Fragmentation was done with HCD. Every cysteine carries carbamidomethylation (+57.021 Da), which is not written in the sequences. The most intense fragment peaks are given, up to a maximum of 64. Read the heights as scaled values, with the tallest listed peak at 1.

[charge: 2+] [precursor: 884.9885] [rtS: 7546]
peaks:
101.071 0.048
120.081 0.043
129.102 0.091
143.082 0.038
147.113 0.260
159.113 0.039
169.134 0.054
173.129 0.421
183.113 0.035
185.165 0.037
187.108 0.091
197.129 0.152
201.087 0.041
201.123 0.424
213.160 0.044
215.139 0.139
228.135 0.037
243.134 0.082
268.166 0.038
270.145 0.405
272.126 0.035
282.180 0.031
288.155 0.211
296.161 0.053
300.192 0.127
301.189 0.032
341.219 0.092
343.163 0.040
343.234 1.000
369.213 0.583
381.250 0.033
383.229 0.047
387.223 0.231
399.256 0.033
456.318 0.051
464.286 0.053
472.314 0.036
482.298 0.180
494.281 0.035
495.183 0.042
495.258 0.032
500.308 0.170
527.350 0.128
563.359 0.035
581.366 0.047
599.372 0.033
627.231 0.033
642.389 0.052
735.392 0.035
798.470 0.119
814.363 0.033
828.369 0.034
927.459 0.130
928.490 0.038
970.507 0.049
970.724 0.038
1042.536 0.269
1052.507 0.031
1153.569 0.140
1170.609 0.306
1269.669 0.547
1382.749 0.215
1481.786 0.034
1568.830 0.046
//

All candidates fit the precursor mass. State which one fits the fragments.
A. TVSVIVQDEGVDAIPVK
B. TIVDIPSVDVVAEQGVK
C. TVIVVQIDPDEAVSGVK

A, which is TVSVIVQDEGVDAIPVK. Per candidate, the matched b and y ions number 14 for A, 2 for B and 3 for C.

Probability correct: 99%
Peak labels: 343.234 y3; 369.213 b4-H2O; 1269.669 y12; 201.123 b2; 173.129 a2; 270.145 b3-H2O; 1170.609 y11; 1042.536 y10; 147.113 y1; 387.223 b4; 1382.749 y13; 288.155 b3; 482.298 b5-H2O; 500.308 b5; 197.129 int. PV; 1153.569 y11-NH3; 527.350 y5; 300.192 int. SVI; 798.470 y8; 341.219 int. IVQ; 129.102 y1-H2O; 187.108 int. VS; 169.134 int. PV-CO; 456.318 y4; 101.071 immonium Q; 581.366 b6-H2O; 213.160 int. VI; 343.163 int. VQD; 159.113 int. VS-CO; 228.135 int. VQ; 185.165 int. VI-CO; 472.314 a5; 183.113 b2-H2O; 272.126 int. GVD; 381.250 int. AIPV; 599.372 b6; 282.180 int. AIP